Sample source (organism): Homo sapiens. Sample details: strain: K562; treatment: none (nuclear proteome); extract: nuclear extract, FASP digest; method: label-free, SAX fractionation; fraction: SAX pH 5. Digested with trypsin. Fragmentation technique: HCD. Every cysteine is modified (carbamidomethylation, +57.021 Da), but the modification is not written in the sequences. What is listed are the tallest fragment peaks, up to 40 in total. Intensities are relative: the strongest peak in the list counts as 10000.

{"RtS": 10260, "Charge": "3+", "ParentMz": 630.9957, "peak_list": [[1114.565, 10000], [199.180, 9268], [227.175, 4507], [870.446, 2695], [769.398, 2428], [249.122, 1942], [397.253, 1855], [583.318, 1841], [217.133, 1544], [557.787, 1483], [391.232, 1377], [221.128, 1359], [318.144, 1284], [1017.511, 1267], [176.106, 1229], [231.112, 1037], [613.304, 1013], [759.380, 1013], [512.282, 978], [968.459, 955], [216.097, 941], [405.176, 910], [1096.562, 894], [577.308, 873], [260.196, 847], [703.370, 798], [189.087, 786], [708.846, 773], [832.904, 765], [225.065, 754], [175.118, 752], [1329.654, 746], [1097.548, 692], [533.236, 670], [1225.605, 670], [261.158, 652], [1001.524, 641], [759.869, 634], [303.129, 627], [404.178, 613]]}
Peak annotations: {"260.20": "y2 +LK", "397.25": "y3 +H", "512.28": "y4 +D", "583.32": "y5 +A", "769.40": "y6 +W", "870.45": "y7 +T", "1017.51": "y8 +F", "1114.57": "y9 +P", "557.79": "y9 2+", "1329.65": "y11 +SQ", "708.85": "y12 2+ +S", "832.90": "y14 2+ +FT", "227.18": "b2 +LL", "1096.56": "y9-H2O", "1097.55": "y9-NH3", "1225.61": "y10-NH3", "613.30": "y10-NH3 2+", "199.18": "a2", "189.09": "int(TS)", "216.10": "int(SQ)", "221.13": "int(FT-CO)", "231.11": "int(FT-H2O)", "249.12": "int(FT)", "261.16": "int(LF)", "303.13": "int(SSQ)", "404.18": "int(TSSQ)"}
Ranking:
1) LLFTSSQPFTWADHLK, 0.99
Mods: none; Theoretical neutral mass: 1889.9676 Da; Intensity explained: 79%; Protein match: Protein downstream neighbor of Son (DONSON, Q9NYP3); Residues: 163-178; Protein's organism: Homo sapiens; Observed mass: 1889.965 Da; Residues whose order the peaks leave open: F3-T4, S6-Q7, L15-K16